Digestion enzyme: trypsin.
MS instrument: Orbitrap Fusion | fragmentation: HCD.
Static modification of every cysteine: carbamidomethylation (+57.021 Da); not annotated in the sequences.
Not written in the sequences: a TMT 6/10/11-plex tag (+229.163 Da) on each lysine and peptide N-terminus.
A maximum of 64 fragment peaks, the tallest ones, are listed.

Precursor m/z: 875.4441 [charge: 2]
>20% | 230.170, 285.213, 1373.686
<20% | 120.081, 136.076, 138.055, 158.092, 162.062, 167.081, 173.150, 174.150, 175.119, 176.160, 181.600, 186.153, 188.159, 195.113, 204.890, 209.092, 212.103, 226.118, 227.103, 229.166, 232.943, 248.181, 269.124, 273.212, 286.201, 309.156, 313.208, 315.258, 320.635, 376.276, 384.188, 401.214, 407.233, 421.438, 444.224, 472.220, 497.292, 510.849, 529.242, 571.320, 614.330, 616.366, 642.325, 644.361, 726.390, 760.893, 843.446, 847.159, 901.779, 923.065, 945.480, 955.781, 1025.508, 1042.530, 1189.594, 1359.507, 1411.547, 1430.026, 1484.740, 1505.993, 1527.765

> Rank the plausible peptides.
M(+15.99)PSFPPNYGLPER
P(correct): 99%
Competing matches: -

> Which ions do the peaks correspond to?
y1 175.119
y3 401.214
y5 571.320
y8 945.480
y9 1042.530
y10 1189.594
y12 1373.686
y1-NH3 158.092
y3-NH3 384.188
y9-NH3 1025.508
b3-CH4SO 497.292
b4-CH4SO 644.361
precursor-CH4SO^2 843.446
int(PPN) 309.156
int(PPNY) 472.220
int(PPNYG) 529.242
int(PPNYGL) 642.325
immonium F 120.081
immonium Y 136.076
whole tag 230.170

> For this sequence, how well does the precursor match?
Referenced to the computed m/z of 875.4452, the error is -1.3 ppm.

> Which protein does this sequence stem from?
NADH dehydrogenase [ubiquinone] 1 beta subcomplex subunit 7 (Ndufb7, D3ZLT1), residues 22 to 34.

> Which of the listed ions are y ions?
y1, y3, y5, y8, y9, y10 and y12.